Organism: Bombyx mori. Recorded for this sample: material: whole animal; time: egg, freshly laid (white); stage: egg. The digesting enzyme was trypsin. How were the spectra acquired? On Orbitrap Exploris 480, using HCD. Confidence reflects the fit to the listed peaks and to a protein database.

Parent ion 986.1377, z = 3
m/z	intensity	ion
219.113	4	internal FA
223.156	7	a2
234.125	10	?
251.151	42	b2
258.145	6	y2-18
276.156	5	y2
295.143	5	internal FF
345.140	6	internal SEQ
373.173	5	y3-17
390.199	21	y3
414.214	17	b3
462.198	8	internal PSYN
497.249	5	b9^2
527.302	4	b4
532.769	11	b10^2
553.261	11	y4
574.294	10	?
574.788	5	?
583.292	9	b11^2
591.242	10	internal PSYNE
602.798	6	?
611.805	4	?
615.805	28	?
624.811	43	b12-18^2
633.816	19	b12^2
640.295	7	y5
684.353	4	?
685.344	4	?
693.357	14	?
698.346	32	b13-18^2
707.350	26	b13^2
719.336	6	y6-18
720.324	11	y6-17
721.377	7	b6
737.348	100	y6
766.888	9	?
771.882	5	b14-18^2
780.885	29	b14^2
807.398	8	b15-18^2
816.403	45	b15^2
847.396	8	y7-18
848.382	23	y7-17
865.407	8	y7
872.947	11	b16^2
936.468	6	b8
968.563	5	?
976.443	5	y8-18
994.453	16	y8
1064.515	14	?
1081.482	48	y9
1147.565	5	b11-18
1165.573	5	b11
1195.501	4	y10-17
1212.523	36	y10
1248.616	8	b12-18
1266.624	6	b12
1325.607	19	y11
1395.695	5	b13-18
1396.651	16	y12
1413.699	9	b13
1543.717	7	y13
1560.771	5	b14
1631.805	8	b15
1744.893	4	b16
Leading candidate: LHYIGHSQGATTFFALMSEQPSYNEK (confidence 0.99)
Mods: none
Theoretical neutral mass: 2955.3861 Da
Precursor error: +1.7 ppm
Share of listed intensity explained: 87%
Bond coverage: 21 of 25
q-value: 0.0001
Organism: Bombyx mori
Measured neutral mass: 2955.391 Da
Stretches of unproven order: L1-H2, G5-H6, S7-Q8, E25-K26